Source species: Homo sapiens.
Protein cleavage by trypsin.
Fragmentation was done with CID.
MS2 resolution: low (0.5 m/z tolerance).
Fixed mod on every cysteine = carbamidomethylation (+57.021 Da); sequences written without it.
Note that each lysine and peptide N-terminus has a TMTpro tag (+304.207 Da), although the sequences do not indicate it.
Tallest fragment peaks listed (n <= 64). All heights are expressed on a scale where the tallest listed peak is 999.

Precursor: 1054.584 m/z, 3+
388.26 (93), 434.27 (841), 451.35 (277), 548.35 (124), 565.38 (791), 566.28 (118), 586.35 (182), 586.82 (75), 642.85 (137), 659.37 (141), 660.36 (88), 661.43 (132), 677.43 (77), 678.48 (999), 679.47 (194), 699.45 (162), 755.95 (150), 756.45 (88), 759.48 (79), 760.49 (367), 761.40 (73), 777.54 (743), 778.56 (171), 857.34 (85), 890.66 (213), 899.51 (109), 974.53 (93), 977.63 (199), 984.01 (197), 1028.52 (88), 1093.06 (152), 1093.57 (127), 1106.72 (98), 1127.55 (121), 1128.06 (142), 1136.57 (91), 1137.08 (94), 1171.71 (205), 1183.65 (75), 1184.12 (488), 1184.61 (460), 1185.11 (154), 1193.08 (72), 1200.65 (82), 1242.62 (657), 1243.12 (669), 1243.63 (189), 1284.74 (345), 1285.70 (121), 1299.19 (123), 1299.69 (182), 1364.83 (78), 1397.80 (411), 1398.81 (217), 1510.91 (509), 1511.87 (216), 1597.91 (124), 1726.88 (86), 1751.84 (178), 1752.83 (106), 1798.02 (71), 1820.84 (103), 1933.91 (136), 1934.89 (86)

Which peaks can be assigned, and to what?
y1 +K at 451.35 | y2 +N at 565.38 | y3 +L at 678.48 | y4 +V at 777.54 | y5 +L at 890.66 | y6 +S at 977.63 | y7 +E at 1106.72 | b1 +E at 434.27 | b3 +PQ at 659.37 | b4 +T at 760.49 | b8 at 1171.71 | b8^2 at 586.35 | b9 +I at 1284.74 | b9^2 at 642.85 | b10 +I at 1397.80 | b10^2 at 699.45 | b11 +L at 1510.91 | b11^2 at 755.95 | b12 +S at 1597.91 | b13 +E at 1726.88 | b14 +A at 1798.02 | b14^2 at 899.51 | b16^2 +EE at 1028.52 | b17^2 +E at 1093.06 | b18^2 +S at 1137.08 | b20^2 +LV at 1243.12 | b21^2 +L at 1299.69 | y2-17 at 548.35 | y3-17 at 661.43 | y4-18 at 759.48 | b18-18^2 at 1127.55 | b19-18^2 at 1184.12 | y2+i at 566.28 | y3+i at 679.47 | b4+i at 761.40 | y4+i at 778.56 | b9+i at 1285.70 | b10+i at 1398.81 | b11+i at 1511.87

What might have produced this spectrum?
EPQTPTNVIILSEAEEESLVLNK, 99%

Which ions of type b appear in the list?
b1, b3, b4, b8, b9, b10, b11, b12, b13, b14, b16, b17, b18, b20 and b21.